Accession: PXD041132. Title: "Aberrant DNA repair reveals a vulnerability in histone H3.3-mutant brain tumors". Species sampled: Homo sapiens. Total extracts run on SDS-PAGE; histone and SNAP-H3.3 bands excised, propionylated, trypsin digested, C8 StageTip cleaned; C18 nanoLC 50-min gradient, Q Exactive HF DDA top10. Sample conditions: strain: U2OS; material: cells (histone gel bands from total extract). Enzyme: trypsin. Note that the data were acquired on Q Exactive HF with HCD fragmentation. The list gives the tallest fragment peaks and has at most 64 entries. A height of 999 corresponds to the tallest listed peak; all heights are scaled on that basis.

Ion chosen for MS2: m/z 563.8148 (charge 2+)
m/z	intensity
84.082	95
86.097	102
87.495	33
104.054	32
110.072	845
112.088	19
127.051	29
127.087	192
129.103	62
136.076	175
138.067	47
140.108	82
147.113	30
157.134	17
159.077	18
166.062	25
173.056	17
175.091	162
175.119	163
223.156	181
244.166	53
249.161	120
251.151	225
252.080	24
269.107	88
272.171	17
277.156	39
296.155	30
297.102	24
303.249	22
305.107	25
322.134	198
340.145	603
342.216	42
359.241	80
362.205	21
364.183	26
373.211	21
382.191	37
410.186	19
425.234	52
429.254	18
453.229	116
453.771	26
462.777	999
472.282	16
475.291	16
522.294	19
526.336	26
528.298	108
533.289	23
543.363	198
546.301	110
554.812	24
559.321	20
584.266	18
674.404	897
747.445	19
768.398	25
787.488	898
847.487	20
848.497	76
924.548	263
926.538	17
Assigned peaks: y1 at 175.119, y2 at 359.241, y3 at 543.363, y4 at 674.404, y5 at 787.488, y6 at 924.548, y6++ at 462.777, y7++ at 528.298, b3 at 340.145, b4 at 453.229, b5 at 584.266, b6 at 768.398, y2-NH3 at 342.216, y3-NH3 at 526.336, b3-H2O at 322.134, a2 at 175.091, a4 at 425.234, parent-H2O++ at 554.812, internal HL-CO at 223.156, internal HL at 251.151, internal MH at 269.107, internal MHL at 382.191, internal LMK(prop) at 429.254, Imm-L/I at 86.097, Imm-M at 104.054, Imm-H at 110.072, Imm-R-NH3 at 112.088
Peptide call: AMHLMK(prop)K(prop)R
Assignment confidence: good, 90%
Mods: propionylation on K6 and propionylation on K7 | Molecular formula: C49H87N15O11S2 | Monoisotopic mass: 1125.6151 Da | Precursor mass error: -0.0 ppm | Backbone bonds with an ion: 7 of 7 | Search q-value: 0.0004 | Protein match: Protein FAM50A (FAM50A, Q14320) | Species: Homo sapiens | Order not shown by the fragments: none